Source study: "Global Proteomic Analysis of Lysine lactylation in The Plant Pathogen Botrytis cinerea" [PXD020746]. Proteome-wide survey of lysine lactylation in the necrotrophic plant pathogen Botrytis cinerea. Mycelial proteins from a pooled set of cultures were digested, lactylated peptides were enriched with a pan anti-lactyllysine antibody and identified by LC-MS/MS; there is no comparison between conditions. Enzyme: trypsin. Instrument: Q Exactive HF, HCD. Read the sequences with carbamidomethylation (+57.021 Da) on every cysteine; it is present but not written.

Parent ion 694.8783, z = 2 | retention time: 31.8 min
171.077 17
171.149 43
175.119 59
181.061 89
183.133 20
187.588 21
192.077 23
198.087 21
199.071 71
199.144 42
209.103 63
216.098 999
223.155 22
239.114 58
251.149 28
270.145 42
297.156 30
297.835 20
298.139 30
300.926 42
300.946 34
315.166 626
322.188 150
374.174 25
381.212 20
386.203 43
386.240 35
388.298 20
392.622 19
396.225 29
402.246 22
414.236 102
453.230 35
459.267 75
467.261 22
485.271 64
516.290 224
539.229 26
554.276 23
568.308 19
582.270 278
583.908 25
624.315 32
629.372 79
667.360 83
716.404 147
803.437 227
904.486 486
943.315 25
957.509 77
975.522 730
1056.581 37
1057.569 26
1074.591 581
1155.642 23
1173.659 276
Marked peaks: 175.12 -> y(1); 402.25 -> y(3); 459.27 -> y(4); 516.29 -> y(5); 629.37 -> y(6); 716.40 -> y(7); 803.44 -> y(8); 904.49 -> y(9); 975.52 -> y(10); 1074.59 -> y(11); 1173.66 -> y(12); 216.10 -> b(2); 315.17 -> b(3); 414.24 -> b(4); 485.27 -> b(5); 957.51 -> y(10)-H2O; 1056.58 -> y(11)-H2O; 1057.57 -> y(11)-NH3; 1155.64 -> y(12)-H2O; 198.09 -> b(2)-H2O; 199.07 -> b(2)-NH3; 297.16 -> b(3)-H2O; 298.14 -> b(3)-NH3; 396.23 -> b(4)-H2O; 467.26 -> b(5)-H2O; 568.31 -> b(6)-H2O; 386.24 -> a(4); 171.15 -> internal VV-CO; 199.14 -> internal VV
Top candidate: SQVVATSSIGGLNR
Confidence in the match: firm
Calculated monoisotopic mass: 1387.7419 Da; Precursor error: +0.1 ppm; Share of listed intensity explained: 80%; Cleavages seen: 11 of 13; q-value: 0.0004; Order not fixed by the main ion series: S1-Q2, L12-N13